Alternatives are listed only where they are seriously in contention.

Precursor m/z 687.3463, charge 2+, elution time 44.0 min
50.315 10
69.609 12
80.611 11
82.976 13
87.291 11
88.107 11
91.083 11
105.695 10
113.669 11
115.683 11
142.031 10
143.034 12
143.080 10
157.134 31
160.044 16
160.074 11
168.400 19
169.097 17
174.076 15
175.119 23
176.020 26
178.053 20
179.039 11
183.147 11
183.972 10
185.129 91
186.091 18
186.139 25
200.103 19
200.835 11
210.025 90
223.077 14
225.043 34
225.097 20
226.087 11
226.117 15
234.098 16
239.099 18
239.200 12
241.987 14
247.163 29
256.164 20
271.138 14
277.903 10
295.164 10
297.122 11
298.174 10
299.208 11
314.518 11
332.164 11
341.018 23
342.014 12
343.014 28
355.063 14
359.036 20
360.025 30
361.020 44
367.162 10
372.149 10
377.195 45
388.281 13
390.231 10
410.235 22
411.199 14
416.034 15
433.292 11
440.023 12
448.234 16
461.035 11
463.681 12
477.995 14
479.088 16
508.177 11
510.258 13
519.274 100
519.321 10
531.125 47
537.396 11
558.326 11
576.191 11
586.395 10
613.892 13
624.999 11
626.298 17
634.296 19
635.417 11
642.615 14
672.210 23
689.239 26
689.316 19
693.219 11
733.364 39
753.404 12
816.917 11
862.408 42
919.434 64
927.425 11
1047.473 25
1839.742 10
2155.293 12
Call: LAAAQGEVDAAAMR [very strong]
Modifications: none; Molecular formula: C56H96N18O20S; Monoisotopic mass: 1372.6769 Da; Explained intensity: 28%; Backbone bonds with an ion: 11 of 13; Protein: GRIP domain-containing protein (CHLRE_05g236050v5, A0A2K3DSS4); Organism: Chlamydomonas reinhardtii; Measured neutral mass: 1372.678 Da
Annotation: 175.119 = y1, 377.195 = y3, 448.234 = y4, 519.274 = y5, 634.296 = y6, 733.364 = y7, 862.408 = y8, 919.434 = y9, 1047.473 = y10, 185.129 = b2, 256.164 = b3, 157.134 = a2, 271.138 = int. AAQ

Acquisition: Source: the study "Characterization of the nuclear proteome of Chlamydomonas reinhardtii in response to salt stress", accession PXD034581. Sample source (organism): Chlamydomonas reinhardtii. Sample conditions: strain: CC-503 cw92 mt+; material: cells; extract: nuclear proteins; medium: TAP medium; time: 24 h. For digestion, trypsin was used. The instrument was maXis.